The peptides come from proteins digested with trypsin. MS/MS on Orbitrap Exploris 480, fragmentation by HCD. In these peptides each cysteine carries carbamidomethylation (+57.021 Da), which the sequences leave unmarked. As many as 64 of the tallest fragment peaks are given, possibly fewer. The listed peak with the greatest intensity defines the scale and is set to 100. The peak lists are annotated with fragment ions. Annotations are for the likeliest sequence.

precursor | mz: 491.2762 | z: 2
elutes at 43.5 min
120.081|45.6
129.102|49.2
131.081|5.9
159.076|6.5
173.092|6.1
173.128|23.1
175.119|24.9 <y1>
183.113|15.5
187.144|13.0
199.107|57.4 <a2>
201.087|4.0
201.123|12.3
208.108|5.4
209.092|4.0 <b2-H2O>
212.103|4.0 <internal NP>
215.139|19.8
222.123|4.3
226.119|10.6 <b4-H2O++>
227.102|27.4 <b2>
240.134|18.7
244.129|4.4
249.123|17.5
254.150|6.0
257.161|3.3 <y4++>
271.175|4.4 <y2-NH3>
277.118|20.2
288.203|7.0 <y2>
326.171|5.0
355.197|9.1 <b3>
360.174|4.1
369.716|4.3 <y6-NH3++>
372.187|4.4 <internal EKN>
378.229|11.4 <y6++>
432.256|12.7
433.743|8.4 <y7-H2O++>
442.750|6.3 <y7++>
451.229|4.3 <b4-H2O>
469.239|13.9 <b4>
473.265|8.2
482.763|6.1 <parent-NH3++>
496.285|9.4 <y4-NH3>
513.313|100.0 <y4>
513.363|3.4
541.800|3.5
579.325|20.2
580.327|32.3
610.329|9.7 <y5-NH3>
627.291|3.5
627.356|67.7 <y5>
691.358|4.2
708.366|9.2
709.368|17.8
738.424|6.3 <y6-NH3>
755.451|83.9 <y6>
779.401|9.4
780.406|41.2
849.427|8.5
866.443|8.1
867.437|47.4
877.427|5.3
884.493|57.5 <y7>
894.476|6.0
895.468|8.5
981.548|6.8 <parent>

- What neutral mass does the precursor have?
  Neutral mass = 2 × (m/z − 1.00728) = 980.538 Da.

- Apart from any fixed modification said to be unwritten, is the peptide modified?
  No reportable modification.

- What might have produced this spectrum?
  PEKNPQLR (99%)